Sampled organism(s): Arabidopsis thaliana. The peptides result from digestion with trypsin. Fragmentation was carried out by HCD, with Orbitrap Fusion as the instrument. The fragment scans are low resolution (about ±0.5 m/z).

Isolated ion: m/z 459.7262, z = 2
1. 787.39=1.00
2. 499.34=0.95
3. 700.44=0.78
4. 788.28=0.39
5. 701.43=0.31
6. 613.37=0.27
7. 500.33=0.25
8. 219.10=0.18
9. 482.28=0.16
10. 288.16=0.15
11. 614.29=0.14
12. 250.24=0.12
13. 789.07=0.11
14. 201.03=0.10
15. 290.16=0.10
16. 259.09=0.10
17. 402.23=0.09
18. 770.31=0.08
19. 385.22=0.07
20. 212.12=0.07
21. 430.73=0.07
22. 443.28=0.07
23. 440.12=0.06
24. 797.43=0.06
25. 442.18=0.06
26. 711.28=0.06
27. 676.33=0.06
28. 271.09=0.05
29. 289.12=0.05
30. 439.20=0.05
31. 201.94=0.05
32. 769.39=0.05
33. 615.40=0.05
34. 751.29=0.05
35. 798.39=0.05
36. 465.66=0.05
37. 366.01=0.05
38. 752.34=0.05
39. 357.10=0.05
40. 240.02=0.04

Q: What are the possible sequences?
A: MSSNPNLR
Probability correct: 99%

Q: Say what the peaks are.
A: b2-H2O 201.03, b2 219.10, y4++ 250.24, b3-H2O or y2 288.16, y3 402.23, y4-NH3 482.28, y4 499.34, y4 isotope 500.33, y5 613.37, y5 isotope 614.29, y6 700.44, y6 isotope 701.43, y7-H2O 769.39, y7-NH3 770.31, y7 787.39, y7 isotope 788.28

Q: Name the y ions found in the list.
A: y3, y4, y5, y6 and y7.